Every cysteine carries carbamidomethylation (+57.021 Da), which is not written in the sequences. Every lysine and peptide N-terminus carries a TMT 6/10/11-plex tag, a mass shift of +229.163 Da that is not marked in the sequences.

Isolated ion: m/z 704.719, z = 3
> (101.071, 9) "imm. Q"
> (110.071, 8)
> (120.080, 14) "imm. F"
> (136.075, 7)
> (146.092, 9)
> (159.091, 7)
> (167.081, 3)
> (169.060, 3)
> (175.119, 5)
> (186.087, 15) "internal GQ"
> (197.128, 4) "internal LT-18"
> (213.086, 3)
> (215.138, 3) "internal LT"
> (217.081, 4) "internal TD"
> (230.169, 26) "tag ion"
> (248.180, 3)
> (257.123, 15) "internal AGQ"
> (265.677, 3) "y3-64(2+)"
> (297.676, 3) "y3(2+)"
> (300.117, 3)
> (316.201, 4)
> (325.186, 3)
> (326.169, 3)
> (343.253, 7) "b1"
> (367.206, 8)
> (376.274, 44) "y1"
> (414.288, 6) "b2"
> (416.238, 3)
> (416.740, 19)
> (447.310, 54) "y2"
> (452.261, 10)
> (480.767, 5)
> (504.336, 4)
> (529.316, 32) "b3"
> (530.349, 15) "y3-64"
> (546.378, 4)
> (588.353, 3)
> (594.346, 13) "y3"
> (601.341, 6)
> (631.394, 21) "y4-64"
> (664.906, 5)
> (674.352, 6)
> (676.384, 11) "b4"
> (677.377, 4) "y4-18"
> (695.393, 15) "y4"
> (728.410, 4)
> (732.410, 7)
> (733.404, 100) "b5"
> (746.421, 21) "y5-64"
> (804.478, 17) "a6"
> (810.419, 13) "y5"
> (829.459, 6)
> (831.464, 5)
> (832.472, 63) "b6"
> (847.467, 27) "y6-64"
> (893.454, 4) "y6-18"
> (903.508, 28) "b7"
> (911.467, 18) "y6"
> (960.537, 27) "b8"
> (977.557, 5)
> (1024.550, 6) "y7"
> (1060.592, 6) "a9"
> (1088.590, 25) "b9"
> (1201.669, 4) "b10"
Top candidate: LADFGVAGQLTDTM(+15.99)AK (99%)
PTMs: oxidation on M14; Elemental formula: C87[13C]8H156N20[15N]2O29S; Intensity explained: 81%; Bond coverage: 15 of 15; Measured neutral mass: 2111.135 Da; Stretches of unproven order: none

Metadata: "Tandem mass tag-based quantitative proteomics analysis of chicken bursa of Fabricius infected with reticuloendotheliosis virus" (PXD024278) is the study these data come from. This one is from Gallus gallus. Bursa ground in liquid nitrogen, TCA/acetone precipitation, SDS lysis, trypsin digestion, TMT labelling and pooling, high-pH reversed-phase fractionation into 6 fractions; nanoLC (EASY-nLC 1000) Q Exactive Plus DDA. The peptides come from proteins digested with trypsin. Fragmentation by HCD; spectra measured on Q Exactive Plus.